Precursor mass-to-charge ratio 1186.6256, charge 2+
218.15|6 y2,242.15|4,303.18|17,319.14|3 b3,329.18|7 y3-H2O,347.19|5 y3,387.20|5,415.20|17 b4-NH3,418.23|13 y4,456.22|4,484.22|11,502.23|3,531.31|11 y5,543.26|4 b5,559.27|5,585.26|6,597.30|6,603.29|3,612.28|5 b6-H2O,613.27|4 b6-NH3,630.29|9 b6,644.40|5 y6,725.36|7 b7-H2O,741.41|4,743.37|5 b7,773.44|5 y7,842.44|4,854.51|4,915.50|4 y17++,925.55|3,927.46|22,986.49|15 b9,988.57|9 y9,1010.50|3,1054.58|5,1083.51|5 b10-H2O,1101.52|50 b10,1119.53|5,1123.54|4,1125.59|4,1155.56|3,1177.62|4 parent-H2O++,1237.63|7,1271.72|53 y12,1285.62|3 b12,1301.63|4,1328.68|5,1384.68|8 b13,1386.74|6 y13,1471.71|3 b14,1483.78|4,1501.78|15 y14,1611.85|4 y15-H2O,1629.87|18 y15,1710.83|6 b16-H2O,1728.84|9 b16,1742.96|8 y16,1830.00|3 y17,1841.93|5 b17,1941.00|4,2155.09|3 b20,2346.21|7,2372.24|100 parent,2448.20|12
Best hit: NGFIQ(-17.03)SLKDDPSVSKEILAEAK
Assignment confidence: 35%
Runners-up: N(-17.03)GFIQSLKDDPSVSKEILAEAK [25%]
Same sequence; the site is what is uncertain.
Measured neutral mass: 2371.237 Da

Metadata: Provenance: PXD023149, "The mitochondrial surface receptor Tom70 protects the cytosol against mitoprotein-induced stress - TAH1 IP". In terms of species, the sample is from Saccharomyces cerevisiae. Experimental condition: material: cell lysate; extract: GFP-Trap immunoprecipitate. The peptides result from digestion with trypsin. Data were collected on Q Exactive HF. Charge deconvolution was applied to those fragments whose charge was readable.